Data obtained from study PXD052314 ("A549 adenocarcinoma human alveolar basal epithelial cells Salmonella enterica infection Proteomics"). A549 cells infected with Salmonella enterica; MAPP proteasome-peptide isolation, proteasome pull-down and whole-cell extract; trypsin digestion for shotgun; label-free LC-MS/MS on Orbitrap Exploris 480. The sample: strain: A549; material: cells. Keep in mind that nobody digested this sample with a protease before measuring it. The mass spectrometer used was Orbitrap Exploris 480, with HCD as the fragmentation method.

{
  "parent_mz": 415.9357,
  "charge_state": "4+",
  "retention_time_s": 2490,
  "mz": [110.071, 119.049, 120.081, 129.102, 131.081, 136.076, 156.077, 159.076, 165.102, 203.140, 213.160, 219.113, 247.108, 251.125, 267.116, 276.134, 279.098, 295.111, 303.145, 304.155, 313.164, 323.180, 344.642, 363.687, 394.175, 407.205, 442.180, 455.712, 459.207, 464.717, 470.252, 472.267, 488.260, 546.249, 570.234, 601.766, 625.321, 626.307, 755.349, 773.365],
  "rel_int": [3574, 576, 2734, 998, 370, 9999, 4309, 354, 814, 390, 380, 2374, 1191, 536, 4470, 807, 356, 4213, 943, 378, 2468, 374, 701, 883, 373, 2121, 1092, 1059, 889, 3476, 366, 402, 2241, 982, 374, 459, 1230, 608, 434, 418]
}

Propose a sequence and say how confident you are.
1. YMFQYDSTHGKFH (99%)

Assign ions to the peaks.
- y1, 156.077
- y2, 303.145
- y4, 488.260
- y5, 625.321
- y5 2+, 313.164
- y6 2+, 363.687
- y7 2+, 407.205
- y8 2+, 464.717
- y9 2+, 546.249
- b2, 295.111
- b3, 442.180
- b4, 570.234
- y4-H2O, 470.252
- y8-H2O 2+, 455.712
- y10-NH3 2+, 601.766
- a2, 267.116
- internal-FQ, 276.134
- internal-YD, 279.098
- internal-HGK, 323.180
- imm(H), 110.071
- imm(F), 120.081
- imm(Y), 136.076